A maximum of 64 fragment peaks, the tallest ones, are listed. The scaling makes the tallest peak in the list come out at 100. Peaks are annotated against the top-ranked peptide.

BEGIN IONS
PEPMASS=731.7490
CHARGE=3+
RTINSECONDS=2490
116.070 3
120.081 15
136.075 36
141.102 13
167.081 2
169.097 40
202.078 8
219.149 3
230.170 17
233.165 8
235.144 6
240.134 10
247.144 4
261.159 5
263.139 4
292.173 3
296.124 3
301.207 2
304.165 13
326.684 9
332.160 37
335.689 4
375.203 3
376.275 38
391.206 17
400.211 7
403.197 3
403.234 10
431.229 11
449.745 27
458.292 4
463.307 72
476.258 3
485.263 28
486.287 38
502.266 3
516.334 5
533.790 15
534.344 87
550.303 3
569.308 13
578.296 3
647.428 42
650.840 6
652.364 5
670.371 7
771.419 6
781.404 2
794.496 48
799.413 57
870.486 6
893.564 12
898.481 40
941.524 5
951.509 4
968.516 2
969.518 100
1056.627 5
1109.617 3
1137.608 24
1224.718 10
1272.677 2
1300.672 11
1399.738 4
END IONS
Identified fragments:
y1: 376.275
y2: 463.307
y3: 534.344
y4: 647.428
y5: 794.496
y6: 893.564
y7: 1056.627
y9: 1224.718
b1: 301.207
b3: 486.287
b5: 670.371
b6: 799.413
b7: 898.481
b8: 969.518
b10: 1137.608
b11: 1300.672
b12: 1399.738
y3-H2O: 516.334
b5-H2O: 652.364
b6-H2O: 781.404
b8-H2O: 951.509
a3: 458.292
a6: 771.419
a7: 870.486
a8: 941.524
a10: 1109.617
a11: 1272.677
internal-AP-CO: 141.102
internal-AP: 169.097
internal-VF-CO: 219.149
internal-FL-CO: 233.165
internal-YV-CO: 235.144
internal-APA: 240.134
internal-VF: 247.144
internal-FL: 261.159
internal-YV: 263.139
internal-PAY: 332.160
internal-APAY: 403.197
internal-PAYV: 431.229
internal-PAYVF: 578.296
imm F: 120.081
imm Y: 136.075
tag ion: 230.170
Peptide call: [+229.1629]-AGQPSEVAPAYVFLASK[+229.1629], probability 99%
Modifications: a TMT 6/10/11-plex tag on the N-terminus and a TMT 6/10/11-plex tag on K17 | Elemental formula: C96[13C]8H163N21[15N]2O28 | Bond coverage: 13 of 16 | Neutral mass: 2192.225 Da | Residues whose order the peaks leave open: G2-Q3, P4-S5, P9-A10

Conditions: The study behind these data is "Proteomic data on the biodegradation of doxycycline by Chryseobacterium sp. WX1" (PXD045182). The sample derives from Chryseobacterium sp. P567. Recorded for this sample: strain: WX1; material: cells; time: 24 h; medium: doxycycline degradation medium. The protein sample was treated with trypsin for digestion. Instrument: Orbitrap Exploris 480, HCD.